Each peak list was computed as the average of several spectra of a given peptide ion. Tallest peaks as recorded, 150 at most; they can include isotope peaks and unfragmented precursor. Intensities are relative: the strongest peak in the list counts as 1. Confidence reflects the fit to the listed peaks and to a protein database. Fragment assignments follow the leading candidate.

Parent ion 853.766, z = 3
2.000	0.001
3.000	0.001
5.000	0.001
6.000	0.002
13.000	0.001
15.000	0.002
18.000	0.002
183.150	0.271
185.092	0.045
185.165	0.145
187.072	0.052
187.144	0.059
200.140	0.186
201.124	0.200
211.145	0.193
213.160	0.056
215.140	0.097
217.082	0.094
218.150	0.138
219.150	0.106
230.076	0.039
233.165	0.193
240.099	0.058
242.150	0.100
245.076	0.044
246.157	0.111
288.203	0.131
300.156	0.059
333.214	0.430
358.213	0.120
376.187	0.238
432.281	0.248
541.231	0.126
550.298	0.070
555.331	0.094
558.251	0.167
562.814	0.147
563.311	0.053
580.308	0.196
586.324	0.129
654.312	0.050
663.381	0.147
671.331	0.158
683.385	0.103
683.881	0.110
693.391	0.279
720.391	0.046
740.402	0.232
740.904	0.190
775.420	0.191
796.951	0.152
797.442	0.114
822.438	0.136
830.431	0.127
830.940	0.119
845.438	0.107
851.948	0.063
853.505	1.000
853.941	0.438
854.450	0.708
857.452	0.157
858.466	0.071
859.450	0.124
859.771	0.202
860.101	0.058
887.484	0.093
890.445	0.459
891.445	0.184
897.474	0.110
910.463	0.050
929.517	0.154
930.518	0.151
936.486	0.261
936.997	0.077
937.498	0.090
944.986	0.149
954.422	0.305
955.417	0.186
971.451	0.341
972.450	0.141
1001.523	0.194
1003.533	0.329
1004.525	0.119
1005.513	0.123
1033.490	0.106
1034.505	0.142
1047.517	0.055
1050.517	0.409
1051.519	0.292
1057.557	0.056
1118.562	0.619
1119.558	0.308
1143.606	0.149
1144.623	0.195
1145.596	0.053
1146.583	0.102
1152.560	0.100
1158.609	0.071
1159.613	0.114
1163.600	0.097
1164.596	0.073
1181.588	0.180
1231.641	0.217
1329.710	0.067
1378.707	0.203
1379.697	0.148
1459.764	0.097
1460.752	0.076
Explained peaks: 183.150: int(PI-CO); 187.072: int(DA); 211.145: int(PI); 217.082: b2; 230.076: int(ND); 245.076: int(DE); 333.214: y3; 358.213: int(PIF); 376.187: int(FLD); 432.281: y4; 541.231: b5-NH3; 558.251: b5; 586.324: int(PIFLD); 654.312: b6-NH3; 671.331: b6; 775.420: y7; 890.445: y8; 891.445: y8 M+1; 944.986: y17++; 954.422: b9-NH3; 955.417: b9-NH3 M+1; 971.451: b9; 972.450: b9 M+1; 1001.523: y18++; 1003.533: y9; 1004.525: y9 M+1; 1005.513: y9 M+2; 1118.562: y10; 1119.558: y10 M+1; 1181.588: b11; 1231.641: y11; 1378.707: y12; 1379.697: y12 M+1
Possible sequences:
- TDINNLNDAPIFLDIDDEVVSVK (0.99)
PTMs: none
Elemental formula: C112H179N27O41
Monoisotopic mass: 2558.2752 Da
Matched intensity: 40%
Taxon: Escherichia coli

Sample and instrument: Sample origin: Escherichia coli. The method of fragmentation was HCD.